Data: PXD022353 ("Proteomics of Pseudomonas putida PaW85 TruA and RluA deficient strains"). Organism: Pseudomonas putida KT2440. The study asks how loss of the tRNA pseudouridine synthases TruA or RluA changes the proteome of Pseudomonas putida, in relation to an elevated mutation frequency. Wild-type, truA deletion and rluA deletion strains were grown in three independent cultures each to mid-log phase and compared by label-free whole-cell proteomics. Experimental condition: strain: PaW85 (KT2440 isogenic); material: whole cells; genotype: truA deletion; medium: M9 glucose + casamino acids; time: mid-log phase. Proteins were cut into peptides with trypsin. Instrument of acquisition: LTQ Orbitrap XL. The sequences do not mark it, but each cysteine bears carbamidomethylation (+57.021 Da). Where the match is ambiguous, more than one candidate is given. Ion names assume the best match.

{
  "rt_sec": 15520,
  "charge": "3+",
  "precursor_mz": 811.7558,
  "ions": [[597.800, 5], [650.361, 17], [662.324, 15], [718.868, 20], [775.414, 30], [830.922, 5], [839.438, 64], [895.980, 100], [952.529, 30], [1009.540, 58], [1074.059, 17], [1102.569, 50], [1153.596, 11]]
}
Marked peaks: [(650.361, "y5"), (597.800, "y9++"), (662.324, "y10++ +E"), (718.868, "y11++ +L"), (775.414, "y12++ +L"), (839.438, "y13++ +Q"), (895.980, "y14++ +L"), (952.529, "y15++ +L"), (1009.540, "y16++ +N"), (1074.059, "y17++ +E"), (1102.569, "y18++ +G"), (830.922, "y13-NH3++")]
Possible sequences:
* GATGENLLQLLECRLDNVVYR: secure, 99%
Theoretical neutral mass: 2432.2482 Da
Precursor mass error: -1.1 ppm
Protein match: Small ribosomal subunit protein uS4 (rpsD, Q88QL2)
Location: 84-104
Order taken from the database: G1-T3, C13-D16, N17-R21